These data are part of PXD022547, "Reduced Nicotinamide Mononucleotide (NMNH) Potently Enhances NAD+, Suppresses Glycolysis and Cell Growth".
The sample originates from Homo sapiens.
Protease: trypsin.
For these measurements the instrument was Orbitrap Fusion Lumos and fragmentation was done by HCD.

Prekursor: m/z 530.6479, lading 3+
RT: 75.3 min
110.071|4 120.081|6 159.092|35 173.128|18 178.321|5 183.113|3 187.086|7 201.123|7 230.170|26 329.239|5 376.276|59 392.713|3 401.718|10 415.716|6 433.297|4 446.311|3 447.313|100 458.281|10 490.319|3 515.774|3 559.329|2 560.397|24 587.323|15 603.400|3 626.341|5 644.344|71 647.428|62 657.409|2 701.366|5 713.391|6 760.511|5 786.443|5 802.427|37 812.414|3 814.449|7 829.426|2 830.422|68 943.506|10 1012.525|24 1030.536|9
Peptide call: (tmt)-VEEGWLSLAK(tmt)
How sure: confident
Modifications: a TMT 6/10/11-plex tag on the N-terminus and a TMT 6/10/11-plex tag on K10
Chemical formula: C68[13C]8H122N14[15N]2O20
Precursor mass error: -0.7 ppm
Intensity explained: 87%
Bond coverage: 9 of 9
Source protein: Vacuolar ATPase assembly protein VMA22 (VMA22, Q96NT0)
Observed mass: 1588.922 Da
Stretches of unproven order: none
Peak identities: 159.09 (imm(W)), 173.13 (int LS-CO), 183.11 (int LS-H2O), 201.12 (int LS), 230.17 (intact tag), 329.24 (b1), 376.28 (y1), 447.31 (y2), 458.28 (b2), 559.33 (a3), 560.40 (y3), 587.32 (b3), 644.34 (b4), 647.43 (y4), 760.51 (y5), 802.43 (a5), 812.41 (b5-H2O), 830.42 (b5), 943.51 (b6), 1012.53 (b7-H2O), 1030.54 (b7)